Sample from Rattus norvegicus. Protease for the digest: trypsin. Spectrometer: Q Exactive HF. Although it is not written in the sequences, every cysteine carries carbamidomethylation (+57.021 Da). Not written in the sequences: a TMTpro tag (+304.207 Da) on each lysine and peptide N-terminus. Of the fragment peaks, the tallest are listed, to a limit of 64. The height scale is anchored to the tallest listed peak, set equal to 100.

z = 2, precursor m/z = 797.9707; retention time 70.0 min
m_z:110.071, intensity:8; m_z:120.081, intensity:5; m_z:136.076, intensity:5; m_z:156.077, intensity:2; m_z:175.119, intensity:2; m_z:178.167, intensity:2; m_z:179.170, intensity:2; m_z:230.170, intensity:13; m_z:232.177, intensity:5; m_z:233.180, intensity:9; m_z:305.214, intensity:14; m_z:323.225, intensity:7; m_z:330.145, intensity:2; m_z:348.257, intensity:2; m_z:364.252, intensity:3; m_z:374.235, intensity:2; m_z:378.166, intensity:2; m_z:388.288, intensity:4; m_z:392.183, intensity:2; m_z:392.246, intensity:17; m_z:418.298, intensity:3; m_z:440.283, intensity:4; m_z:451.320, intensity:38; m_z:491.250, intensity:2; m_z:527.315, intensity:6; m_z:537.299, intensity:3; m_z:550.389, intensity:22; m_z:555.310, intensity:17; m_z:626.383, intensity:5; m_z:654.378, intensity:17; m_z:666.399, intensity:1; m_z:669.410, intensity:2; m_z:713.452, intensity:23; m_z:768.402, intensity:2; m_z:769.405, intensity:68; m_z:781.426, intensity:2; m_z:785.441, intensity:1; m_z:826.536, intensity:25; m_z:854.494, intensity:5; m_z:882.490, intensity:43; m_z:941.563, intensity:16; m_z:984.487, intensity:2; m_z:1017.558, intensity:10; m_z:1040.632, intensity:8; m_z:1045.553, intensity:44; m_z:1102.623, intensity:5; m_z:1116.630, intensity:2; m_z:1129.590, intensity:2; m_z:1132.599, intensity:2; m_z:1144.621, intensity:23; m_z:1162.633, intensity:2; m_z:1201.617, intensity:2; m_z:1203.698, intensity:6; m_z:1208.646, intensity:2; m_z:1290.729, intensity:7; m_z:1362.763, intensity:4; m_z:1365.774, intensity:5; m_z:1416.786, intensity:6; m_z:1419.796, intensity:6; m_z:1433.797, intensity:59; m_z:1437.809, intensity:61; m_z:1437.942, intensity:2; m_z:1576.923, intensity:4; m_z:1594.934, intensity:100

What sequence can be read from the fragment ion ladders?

At charge 2+, a precursor m/z of 797.9707 gives a neutral mass of 1593.927 Da.

y-ion ladder, read starting at the C-terminus, from H2O plus a proton (19.018):
y1 451.320: +432.302 = K(+304.21)
y2 550.389: +99.069 = V
y3 713.452: +163.063 = Y
y4 826.536: +113.084 = L/I
y5 941.563: +115.027 = D
y6 1040.632: +99.069 = V
y7 1203.698: +163.066 = Y
Gap between the last y ion and the whole peptide (MH+): 391.24 = S with the terminal +304.21

b series, N-terminal end first, starting from the mass of a proton (1.007):
b1 392.246: +391.239 = S with the terminal +304.21
b2 555.310: +163.064 = Y
b3 654.378: +99.068 = V
b4 769.405: +115.027 = D
b5 882.490: +113.085 = L/I
b6 1045.553: +163.063 = Y
b7 1144.621: +99.068 = V
Remainder from the last b ion to MH+ minus water: 432.30 = K(+304.21)

The match is the peptide SYVDLYVK. Its calculated mass is 1593.926 Da. These steps cannot tell L from I.

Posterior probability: 99%
Peak assignments: precursor+ = 1594.934, b4+ = 769.405, b6+ = 1045.553, b5+ = 882.490, y1+ = 451.320, y4+ = 826.536, y3+ = 713.452, b7+ = 1144.621, y2+ = 550.389, b2+ = 555.310, b3+ = 654.378, b1+ = 392.246, y5+ = 941.563, intact tag = 305.214, a6+ = 1017.558, y6+ = 1040.632, y7+ = 1203.698, a2+ = 527.315, a3+ = 626.383, imm. Y = 136.076, a5+ = 854.494, a1+ = 364.252, b2-H2O+ = 537.299, a7+ = 1116.630, internal YVDL = 491.250, internal YVD = 378.166, internal DLY = 392.183